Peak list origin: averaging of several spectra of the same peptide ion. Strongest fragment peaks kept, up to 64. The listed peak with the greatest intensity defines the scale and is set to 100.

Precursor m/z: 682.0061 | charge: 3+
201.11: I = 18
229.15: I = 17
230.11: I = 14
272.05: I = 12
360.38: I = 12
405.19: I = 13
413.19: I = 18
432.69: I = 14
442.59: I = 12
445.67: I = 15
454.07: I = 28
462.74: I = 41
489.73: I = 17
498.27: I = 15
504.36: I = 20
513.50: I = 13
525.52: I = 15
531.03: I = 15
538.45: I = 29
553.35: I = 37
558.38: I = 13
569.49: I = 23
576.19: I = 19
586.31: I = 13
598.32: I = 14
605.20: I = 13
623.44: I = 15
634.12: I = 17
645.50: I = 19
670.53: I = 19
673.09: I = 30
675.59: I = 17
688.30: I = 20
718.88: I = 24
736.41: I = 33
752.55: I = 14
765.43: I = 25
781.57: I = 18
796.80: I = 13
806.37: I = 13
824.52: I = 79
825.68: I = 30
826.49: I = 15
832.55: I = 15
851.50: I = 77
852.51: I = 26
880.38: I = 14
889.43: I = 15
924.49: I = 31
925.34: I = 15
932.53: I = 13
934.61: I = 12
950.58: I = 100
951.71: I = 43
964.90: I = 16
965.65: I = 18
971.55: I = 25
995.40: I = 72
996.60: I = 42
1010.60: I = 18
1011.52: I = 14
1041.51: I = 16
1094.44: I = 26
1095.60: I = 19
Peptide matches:
1. SEQHAQGADAVVDLNNEL(+6)K | almost certain, 99%
PTMs: a heavy SILAC label on L18 | Bonds covered: 8 of 18 | Protein: Lysine--tRNA ligase (lysS, P0A8N3) | Residues: 2-20 | Taxon: Escherichia coli | Residues whose order the peaks leave open: S1-A5, Q6-A8, N15-K19
Explained peaks: 405.19 -> b8 2+, 462.74 -> b9 2+, 498.27 -> b10 2+, 525.52 -> y9 2+, 553.35 -> b5, 623.44 -> y5, 736.41 -> y6, 851.50 -> y7, 852.51 -> y7 M+1, 924.49 -> b9, 925.34 -> b9 M+1, 932.53 -> y8-H2O, 950.58 -> y8, 951.71 -> y8 M+1, 995.40 -> b10, 996.60 -> b10 M+1, 1094.44 -> b11, 1095.60 -> b11 M+1

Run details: Organism(s): Escherichia coli. Fragmentation method: HCD. The fragment scans are low resolution (about ±0.5 m/z).